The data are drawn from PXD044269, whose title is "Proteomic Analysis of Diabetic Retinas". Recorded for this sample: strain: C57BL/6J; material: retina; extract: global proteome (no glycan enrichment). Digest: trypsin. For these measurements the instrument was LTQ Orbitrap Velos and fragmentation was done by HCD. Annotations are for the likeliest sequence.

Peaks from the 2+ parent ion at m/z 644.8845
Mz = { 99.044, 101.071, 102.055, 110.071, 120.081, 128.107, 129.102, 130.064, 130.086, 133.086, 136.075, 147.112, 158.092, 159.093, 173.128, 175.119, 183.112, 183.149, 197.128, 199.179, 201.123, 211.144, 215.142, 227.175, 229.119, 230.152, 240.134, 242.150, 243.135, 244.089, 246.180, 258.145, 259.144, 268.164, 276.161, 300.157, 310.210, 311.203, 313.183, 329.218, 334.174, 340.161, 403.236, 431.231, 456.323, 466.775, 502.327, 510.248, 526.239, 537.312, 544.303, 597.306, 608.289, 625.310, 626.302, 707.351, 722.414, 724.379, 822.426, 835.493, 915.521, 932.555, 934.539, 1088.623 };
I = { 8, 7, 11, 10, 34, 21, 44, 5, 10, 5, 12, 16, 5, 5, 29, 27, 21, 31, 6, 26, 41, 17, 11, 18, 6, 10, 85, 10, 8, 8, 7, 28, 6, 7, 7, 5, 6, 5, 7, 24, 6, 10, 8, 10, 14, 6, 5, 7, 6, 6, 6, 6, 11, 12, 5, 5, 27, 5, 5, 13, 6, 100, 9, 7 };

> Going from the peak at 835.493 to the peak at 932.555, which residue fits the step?
The step is 97.062; proline (P) has residue mass 97.053 and matches it.

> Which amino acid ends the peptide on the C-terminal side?
It is arginine (R).

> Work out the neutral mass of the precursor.
The calculation (m/z − 1.00728) × 2 returns 1287.754 Da.

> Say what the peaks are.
{"y1": 175.12, "y2": 276.16, "y4": 502.33, "y6": 722.41, "y7": 835.49, "y8": 932.56, "y8²⁺": 466.78, "y10": 1088.62, "b2": 201.12, "b3": 258.15, "y1-NH3": 158.09, "y2-NH3": 259.14, "y8-NH3": 915.52, "b2-H2O": 183.11, "b3-H2O": 240.13, "a2": 173.13, "a3": 230.15, "internal-PL-CO": 183.15, "internal-VP": 197.13, "internal-LL-CO": 199.18, "internal-PL": 211.14, "internal-LL": 227.18, "internal-PLG": 268.16, "internal-VPL": 310.21, "internal-LGY": 334.17, "imm(Y)": 136.08}

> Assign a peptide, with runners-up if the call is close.
VTGVPLGYLLTR
Match confidence: 99%